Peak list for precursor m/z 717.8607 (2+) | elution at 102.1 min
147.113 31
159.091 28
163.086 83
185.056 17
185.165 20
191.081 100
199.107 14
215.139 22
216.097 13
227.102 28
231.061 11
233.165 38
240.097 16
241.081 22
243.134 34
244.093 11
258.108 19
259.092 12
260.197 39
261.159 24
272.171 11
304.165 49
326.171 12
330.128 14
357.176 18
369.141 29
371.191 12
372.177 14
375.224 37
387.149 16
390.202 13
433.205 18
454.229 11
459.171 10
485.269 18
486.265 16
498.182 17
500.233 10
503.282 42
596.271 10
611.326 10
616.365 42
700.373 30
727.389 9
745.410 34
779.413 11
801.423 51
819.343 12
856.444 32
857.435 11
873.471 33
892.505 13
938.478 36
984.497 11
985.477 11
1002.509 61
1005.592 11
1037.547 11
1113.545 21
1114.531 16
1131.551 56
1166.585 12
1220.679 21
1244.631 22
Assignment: [+43.0058]-FLEEQEIQDLK
ID confidence: fairly confident, 85%
Alternatives: none in contention
Formula: C63H99N15O23 | Precursor error: +2.1 ppm | Matched intensity: 66% | Cleavages seen: 10 of 10 | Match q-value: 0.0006 | From protein: 6-phosphofructo-2-kinase/fructose-2,6-bisphosphatase 2 (Pfkfb2, Q9JJH5) | Measured neutral mass: 1433.707 Da | Order taken from the database: none
Fragment assignments: 191.081 b1, 163.086 a1, 1002.509 y8, 1131.551 y9, 304.165 b2, 616.365 y5, 503.282 y4, 260.197 y2, 375.224 y3, 745.410 y6, 243.134 internal-LE, 873.471 y7, 856.444 y7-17, 147.113 y1, 369.141 internal-EEQ-18, 241.081 internal-EE-18, 1244.631 y10, 215.139 internal-LE-28, 1113.545 y9-18, 258.108 internal-EQ, 357.176 internal-IQD, 433.205 b3, 485.269 y4-18, 240.097 internal-EQ-18, 387.149 internal-EEQ, 1114.531 y9-17, 372.177 internal-LEE, 216.097 internal-QD-28, 259.092 internal-EE, 371.191 internal-QEI, 819.343 b6, 984.497 y8-18, 985.477 y8-17, 244.093 internal-QD, 500.233 internal-LEEQ

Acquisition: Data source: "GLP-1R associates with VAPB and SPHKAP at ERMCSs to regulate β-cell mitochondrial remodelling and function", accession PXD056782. The sample was prepared from Rattus norvegicus. The study asks how the activated GLP-1 receptor in pancreatic beta cells links to mitochondrial remodelling. Anti-FLAG co-immunoprecipitates from rat INS-1 832/3 cells stably expressing SNAP/FLAG-tagged human GLP-1R were analysed by label-free LC-MS/MS to define receptor interactors under vehicle versus brief agonist stimulation. The proteins were cleaved with trypsin. MS instrument: Q Exactive | fragmentation: HCD.